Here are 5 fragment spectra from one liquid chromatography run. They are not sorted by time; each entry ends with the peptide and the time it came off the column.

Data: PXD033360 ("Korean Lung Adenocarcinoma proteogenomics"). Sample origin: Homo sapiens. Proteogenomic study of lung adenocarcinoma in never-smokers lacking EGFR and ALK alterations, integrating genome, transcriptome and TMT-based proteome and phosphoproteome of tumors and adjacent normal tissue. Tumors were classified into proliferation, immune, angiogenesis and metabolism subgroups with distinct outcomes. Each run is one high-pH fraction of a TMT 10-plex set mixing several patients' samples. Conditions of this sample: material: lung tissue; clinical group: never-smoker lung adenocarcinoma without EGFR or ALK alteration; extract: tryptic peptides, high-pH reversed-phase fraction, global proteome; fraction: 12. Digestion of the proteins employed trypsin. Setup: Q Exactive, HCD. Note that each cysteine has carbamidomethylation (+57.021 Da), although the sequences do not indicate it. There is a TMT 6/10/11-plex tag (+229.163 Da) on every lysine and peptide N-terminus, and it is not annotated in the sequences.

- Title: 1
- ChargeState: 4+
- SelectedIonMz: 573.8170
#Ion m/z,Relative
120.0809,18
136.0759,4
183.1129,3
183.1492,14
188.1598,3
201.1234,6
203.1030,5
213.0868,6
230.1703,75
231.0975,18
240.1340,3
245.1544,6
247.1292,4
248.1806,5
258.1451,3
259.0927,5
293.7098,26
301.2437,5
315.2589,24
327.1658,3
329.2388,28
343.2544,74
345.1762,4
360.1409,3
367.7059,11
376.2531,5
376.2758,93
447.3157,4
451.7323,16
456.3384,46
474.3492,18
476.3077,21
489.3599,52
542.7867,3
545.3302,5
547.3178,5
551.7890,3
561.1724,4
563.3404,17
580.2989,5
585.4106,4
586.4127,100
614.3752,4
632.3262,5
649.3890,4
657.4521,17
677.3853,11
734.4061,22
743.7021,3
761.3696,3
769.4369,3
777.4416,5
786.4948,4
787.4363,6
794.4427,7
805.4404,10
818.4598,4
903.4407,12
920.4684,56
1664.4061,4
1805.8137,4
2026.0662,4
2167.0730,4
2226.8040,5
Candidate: VFSNGADLSGVTEEAPLK
Confidence: firm, 99%
Close rivals: none close
Matched peaks:
376.2758  y1
489.3599  y2
586.4127  y3
293.7098  y3(2+)
657.4521  y4
786.4948  y5
329.2388  b1
476.3077  b2
563.3404  b3
677.3853  b4
734.4061  b5
805.4404  b6
920.4684  b7
545.3302  b3-18
787.4363  b6-18
903.4407  b7-17
301.2437  a1
649.3890  a4
777.4416  a6
183.1129  int. LS-18
201.1234  int. LS
203.1030  int. TE-28
213.0868  int. TE-18
231.0975  int. TE
240.1340  int. LSG-18
258.1451  int. LSG
259.0927  int. EE
345.1762  int. SGVT
360.1409  int. TEE
120.0809  imm F
230.1703  tag ion
Eluted at 148.5 min

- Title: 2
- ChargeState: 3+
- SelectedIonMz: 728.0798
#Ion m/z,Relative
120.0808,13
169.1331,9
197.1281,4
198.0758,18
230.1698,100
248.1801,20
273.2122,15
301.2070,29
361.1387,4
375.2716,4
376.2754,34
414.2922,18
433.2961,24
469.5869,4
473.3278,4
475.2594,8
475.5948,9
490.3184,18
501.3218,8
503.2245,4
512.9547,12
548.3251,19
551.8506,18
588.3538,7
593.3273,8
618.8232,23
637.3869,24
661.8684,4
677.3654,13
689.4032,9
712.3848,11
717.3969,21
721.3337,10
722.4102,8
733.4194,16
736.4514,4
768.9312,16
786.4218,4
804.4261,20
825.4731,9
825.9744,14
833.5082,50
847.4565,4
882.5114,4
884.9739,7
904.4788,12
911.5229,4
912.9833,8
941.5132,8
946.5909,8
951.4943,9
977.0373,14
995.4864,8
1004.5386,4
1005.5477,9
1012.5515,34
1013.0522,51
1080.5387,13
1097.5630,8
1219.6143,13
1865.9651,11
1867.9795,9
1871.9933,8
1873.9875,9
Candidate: ALSSESFERLPVFNK
Confidence: firm, 99%
Close rivals: none close
Matched peaks:
376.2754  y1
490.3184  y2
637.3869  y3
736.4514  y4
833.5082  y5
946.5909  y6
551.8506  y7(2+)
733.4194  y10(2+)
884.9739  y13(2+)
941.5132  y14(2+)
301.2070  b1
414.2922  b2
501.3218  b3
588.3538  b4
717.3969  b5
804.4261  b6
951.4943  b7
1080.5387  b8
618.8232  b9(2+)
786.4218  b6-18
1219.6143  b9-17
273.2122  a1
473.3278  a3
689.4032  a5
722.4102  precursor-17(3+)
169.1331  int. PV-28
197.1281  int. PV
120.0808  imm F
230.1698  tag ion
Eluted at 146.3 min

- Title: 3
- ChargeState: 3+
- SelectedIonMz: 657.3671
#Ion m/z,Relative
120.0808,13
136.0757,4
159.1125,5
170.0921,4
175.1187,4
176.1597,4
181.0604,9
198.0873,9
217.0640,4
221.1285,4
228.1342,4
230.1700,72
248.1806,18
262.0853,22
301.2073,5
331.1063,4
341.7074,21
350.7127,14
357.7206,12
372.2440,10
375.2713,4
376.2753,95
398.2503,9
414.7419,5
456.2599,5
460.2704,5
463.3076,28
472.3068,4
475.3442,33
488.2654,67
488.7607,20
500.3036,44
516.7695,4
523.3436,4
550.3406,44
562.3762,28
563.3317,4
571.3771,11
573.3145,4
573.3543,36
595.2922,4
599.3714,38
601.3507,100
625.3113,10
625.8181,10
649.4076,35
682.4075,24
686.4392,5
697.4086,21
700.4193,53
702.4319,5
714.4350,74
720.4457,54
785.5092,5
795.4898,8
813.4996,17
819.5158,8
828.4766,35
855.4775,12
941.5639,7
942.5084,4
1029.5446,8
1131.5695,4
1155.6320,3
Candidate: AAQVTIQSSGTFSSK
Confidence: firm, 99%
Close rivals: none close
Matched peaks:
376.2753  y1
463.3076  y2
550.3406  y3
697.4086  y4
855.4775  y6
942.5084  y7
1029.5446  y8
301.2073  b1
372.2440  b2
500.3036  b3
599.3714  b4
700.4193  b5
813.4996  b6
941.5639  b7
682.4075  b5-18
795.4898  b6-18
472.3068  a3
571.3771  a4
785.5092  a6
120.0808  imm F
230.1700  tag ion
Further peaks fit a co-eluting peptide: SGNIINM[Oxidation]SSVASSVK, charge 3, m/z 656.70; its peaks: y2 475.3442, b3 488.2654, y3 562.3762, b4 601.3507, y4 649.4076, b5 714.4350, y5 720.4457, y6 819.5158, b6 828.4766
Eluted at 111.6 min

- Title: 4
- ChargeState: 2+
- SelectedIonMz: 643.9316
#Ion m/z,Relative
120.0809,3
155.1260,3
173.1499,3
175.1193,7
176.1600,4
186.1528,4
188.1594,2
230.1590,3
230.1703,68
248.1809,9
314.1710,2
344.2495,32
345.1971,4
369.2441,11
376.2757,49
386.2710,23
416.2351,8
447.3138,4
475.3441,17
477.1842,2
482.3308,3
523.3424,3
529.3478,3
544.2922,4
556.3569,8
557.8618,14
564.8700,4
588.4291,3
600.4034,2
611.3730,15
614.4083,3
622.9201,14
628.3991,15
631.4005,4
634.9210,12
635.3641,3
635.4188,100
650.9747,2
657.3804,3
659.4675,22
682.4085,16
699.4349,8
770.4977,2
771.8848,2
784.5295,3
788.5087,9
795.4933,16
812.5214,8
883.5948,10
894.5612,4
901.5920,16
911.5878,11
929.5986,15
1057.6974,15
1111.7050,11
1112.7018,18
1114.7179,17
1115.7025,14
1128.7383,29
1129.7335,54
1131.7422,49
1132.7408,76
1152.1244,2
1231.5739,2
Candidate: RIEAIVK
Confidence: firm, 99%
Close rivals: none close
Matched peaks:
376.2757  y1
475.3441  y2
588.4291  y3
659.4675  y4
788.5087  y5
901.5920  y6
386.2710  b1
628.3991  b3
699.4349  b4
812.5214  b5
911.5878  b6
770.4977  y5-18
482.3308  b2-17
611.3730  b3-17
682.4085  b4-17
795.4933  b5-17
894.5612  b6-17
600.4034  a3
784.5295  a5
883.5948  a6
634.9210  precursor-18(2+)
635.4188  precursor-17(2+)
314.1710  int. IEA
230.1703  tag ion
Eluted at 91.3 min

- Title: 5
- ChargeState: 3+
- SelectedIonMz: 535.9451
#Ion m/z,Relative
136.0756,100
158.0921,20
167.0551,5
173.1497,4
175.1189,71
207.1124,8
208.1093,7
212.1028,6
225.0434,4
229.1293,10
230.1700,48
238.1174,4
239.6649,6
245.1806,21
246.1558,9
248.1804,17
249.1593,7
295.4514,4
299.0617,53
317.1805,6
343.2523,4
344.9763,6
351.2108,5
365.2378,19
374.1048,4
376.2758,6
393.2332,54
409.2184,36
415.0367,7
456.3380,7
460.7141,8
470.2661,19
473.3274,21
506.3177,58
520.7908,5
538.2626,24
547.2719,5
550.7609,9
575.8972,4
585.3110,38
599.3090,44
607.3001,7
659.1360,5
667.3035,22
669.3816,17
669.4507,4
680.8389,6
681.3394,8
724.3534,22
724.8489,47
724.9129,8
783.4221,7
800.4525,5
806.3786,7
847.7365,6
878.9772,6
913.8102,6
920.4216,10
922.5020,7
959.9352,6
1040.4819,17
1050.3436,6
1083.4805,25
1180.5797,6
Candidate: YIYNREEYAR
Confidence: firm, 99%
Close rivals: none close
Matched peaks:
175.1189  y1
246.1558  y2
409.2184  y3
538.2626  y4
667.3035  y5
550.7609  y8(2+)
607.3001  y9(2+)
393.2332  b1
506.3177  b2
669.3816  b3
783.4221  b4
470.2661  b5(2+)
599.3090  b7(2+)
680.8389  b8(2+)
158.0921  y1-17
229.1293  y2-17
806.3786  y6-17
920.4216  y7-17
460.7141  y7-17(2+)
1083.4805  y8-17
922.5020  b5-17
1180.5797  b7-17
365.2378  a1
136.0756  imm Y
230.1700  tag ion
681.3394  b8(2+) 13C
Eluted at 80.8 min